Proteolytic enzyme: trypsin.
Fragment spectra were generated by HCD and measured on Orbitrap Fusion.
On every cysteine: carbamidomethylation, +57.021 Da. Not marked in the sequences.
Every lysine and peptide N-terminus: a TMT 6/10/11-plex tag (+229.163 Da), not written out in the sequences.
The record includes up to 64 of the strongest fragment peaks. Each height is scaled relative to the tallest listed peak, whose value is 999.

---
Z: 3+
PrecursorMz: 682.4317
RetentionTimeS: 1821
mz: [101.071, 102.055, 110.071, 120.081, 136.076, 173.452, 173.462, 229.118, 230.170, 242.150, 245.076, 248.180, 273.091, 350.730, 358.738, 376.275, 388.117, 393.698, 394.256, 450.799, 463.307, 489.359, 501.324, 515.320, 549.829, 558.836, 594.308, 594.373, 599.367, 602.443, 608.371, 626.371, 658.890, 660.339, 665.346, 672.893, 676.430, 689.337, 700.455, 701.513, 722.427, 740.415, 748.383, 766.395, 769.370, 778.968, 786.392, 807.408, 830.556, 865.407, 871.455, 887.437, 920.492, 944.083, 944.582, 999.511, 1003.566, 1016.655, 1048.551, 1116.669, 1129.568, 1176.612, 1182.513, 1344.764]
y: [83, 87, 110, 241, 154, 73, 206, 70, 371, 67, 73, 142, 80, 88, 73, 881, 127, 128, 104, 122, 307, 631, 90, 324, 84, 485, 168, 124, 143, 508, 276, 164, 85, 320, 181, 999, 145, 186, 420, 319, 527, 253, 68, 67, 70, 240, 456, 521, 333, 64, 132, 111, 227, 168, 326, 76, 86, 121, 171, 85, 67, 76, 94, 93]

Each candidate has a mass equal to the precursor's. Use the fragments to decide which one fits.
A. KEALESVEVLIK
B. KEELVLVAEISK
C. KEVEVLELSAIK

A, namely KEALESVEVLIK. Count of matched b and y ions: 16 for A, 3 for B and 5 for C.

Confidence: near certain, 99%
Peak annotations:
102.055 immonium E
229.118 internal VE
230.170 whole tag
358.738 b2(2+)
376.275 y1
394.256 b3(2+)
450.799 b4(2+)
489.359 y2
515.320 b5(2+)
549.829 b6-18(2+)
558.836 b6(2+)
599.367 b7-18(2+)
602.443 y3
608.371 b7(2+)
672.893 b8(2+)
676.430 prec-18(3+)
701.513 y4
722.427 b9(2+)
778.968 b10(2+)
830.556 y5
1016.655 y7
1116.669 b6
Likely also present: TAEEFLQQMNYSK, 3+, precursor 683.02. Ions: y2 463.307, y3 626.371, b4 660.339, y4 740.415, b5 807.408, y5 871.455, b6 920.492, y6 999.511, b7 1048.551, b8 1176.612